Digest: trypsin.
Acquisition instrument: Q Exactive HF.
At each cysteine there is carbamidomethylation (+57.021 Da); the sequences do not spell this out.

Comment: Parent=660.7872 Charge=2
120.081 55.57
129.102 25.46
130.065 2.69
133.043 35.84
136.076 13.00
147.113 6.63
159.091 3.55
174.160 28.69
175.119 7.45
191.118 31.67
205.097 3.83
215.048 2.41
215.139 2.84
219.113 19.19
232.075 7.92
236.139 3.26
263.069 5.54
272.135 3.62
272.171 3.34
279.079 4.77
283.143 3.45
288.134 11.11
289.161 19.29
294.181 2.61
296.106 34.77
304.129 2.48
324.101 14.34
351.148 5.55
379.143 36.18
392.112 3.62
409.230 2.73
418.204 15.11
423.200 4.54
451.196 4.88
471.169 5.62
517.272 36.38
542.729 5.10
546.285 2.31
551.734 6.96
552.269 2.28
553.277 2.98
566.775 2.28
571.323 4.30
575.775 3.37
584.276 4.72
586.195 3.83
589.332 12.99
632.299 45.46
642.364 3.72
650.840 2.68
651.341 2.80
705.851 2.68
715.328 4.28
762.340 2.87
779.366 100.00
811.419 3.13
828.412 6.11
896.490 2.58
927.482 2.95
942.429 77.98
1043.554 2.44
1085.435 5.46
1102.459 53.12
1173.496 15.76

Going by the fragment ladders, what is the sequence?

With m/z 660.7872 and charge 2+, the precursor has a neutral mass of 1319.560 Da.

The y series is read from the C-terminus and starts from water plus a proton (19.018):
y1 175.119: +156.101 = R
y2 289.161: +114.042 = N
y3 418.204: +129.043 = E
y4 517.272: +99.068 = V
y5 632.299: +115.027 = D
y6 779.366: +147.067 = F
y7 942.429: +163.063 = Y
y8 1102.459: +160.030 = C(+57.02)
y9 1173.496: +71.037 = A
Remaining mass between the last y ion and MH+: 147.07 = F

b ions in order from the N-terminus, measured from a proton (1.007):
b2 219.113: +218.106 = a gap, perhaps A + F
b3 379.143: +160.030 = C(+57.02)

Matched to FACYFDVENR, 1319.560 Da calc.

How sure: confident, 99%
Ion assignments: 175.12 y1; 289.16 y2; 418.20 y3; 517.27 y4; 632.30 y5; 779.37 y6; 942.43 y7; 1102.46 y8; 551.73 y8^2; 1173.50 y9; 219.11 b2; 379.14 b3; 272.14 y2-17; 762.34 y6-17; 1085.44 y8-17; 542.73 y8-18^2; 191.12 a2; 351.15 a3; 232.08 int(AC); 296.11 int(CY-28); 324.10 int(CY); 471.17 int(CYF); 586.20 int(CYFD); 120.08 Imm-F; 133.04 Imm-C(cam); 136.08 Imm-Y